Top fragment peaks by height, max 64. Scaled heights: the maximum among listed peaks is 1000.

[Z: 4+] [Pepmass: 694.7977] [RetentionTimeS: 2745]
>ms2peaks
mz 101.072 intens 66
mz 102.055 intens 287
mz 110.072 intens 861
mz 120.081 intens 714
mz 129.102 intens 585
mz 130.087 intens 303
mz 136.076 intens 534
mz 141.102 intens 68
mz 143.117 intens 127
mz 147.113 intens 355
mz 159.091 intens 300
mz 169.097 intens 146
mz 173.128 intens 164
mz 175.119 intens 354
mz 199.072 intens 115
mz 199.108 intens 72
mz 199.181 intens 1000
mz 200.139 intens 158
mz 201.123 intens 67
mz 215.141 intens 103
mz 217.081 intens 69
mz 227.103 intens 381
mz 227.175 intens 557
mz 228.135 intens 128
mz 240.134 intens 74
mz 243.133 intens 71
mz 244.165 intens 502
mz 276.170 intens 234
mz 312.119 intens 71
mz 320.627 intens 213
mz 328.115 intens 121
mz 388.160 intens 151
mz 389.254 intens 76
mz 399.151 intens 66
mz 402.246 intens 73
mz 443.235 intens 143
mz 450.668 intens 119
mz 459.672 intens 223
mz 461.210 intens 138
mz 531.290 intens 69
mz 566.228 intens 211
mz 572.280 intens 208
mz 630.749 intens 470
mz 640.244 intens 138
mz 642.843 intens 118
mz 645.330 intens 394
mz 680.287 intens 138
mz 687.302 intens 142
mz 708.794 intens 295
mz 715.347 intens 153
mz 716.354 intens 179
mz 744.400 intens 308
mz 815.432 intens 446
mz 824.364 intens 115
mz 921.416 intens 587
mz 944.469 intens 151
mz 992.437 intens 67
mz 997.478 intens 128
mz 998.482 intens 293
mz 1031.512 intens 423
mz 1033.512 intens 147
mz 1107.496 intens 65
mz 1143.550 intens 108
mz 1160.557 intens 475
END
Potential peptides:
* HSYHDYDEPPEEGLWPHDEGGPGR (prob. 90%)
Calculated mass: 2775.1586 Da
Protein's organism: Mus musculus
Measured neutral mass: 2775.162 Da
What each peak is:
imm(E): 102.055
imm(H): 110.072
imm(Y): 136.076
imm(W): 159.091
y1: 175.119
b5(2+): 320.627
b3: 388.160
y5: 443.235
b7-H2O(2+): 450.668
b7(2+): 459.672
y9(2+): 461.210
y6: 572.280
b5: 640.244
y7: 687.302
y8: 824.364
y9: 921.416
y10: 1107.496
Looks chimeric with: LLESEAVNENLR/2 at m/z 693.86, with b2 227.175, y3 402.246, y4 531.290, y5 645.330, y6 744.400, y7 815.432, y9 1031.512, y10 1160.557

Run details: Sample from Mus musculus. Experimental condition: strain: C57BL/6J; material: hippocampus; time: 7 days after status epilepticus induction. Protease used: trypsin. Measurements were performed with Q Exactive as the instrument.